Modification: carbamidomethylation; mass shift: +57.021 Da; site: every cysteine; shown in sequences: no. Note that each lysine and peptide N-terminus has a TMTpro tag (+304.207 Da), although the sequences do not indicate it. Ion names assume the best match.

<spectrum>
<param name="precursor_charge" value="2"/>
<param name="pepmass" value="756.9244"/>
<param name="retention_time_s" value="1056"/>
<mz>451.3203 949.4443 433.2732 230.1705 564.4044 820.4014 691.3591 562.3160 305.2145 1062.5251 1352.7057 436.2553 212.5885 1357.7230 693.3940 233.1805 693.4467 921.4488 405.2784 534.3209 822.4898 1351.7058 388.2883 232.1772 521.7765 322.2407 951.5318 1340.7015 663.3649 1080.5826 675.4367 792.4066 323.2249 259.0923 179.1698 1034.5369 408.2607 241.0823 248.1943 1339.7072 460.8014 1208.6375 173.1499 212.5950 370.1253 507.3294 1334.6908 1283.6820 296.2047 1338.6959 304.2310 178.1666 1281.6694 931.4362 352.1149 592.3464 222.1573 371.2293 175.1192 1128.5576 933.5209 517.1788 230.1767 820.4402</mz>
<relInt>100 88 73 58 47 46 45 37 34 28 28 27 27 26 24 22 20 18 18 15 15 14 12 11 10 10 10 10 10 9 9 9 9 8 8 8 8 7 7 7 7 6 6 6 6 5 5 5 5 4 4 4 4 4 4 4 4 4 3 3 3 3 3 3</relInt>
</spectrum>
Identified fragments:
451.3203 y1
949.4443 b5
433.2732 b1
564.4044 y2
820.4014 b4
691.3591 b3
562.3160 b2
305.2145 cleaved tag
1062.5251 b6
693.4467 y3
921.4488 a5
405.2784 a1
534.3209 a2
822.4898 y4
951.5318 y5
663.3649 a3
1080.5826 y6
675.4367 y3-H2O
792.4066 a4
259.0923 internal-EE
1034.5369 a6
241.0823 internal-EE-H2O
931.4362 b5-H2O
933.5209 y5-H2O
517.1788 internal-EEEE
Suggested sequence: QEEEEIK, 60% / QEEEELK, 35%
I/L variants: identical fragment masses.
Observed mass: 1511.834 Da

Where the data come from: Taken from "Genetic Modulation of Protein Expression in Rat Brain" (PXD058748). Sample from Rattus norvegicus. Proteolysis: trypsin. MS/MS on Orbitrap Fusion, fragmentation by HCD.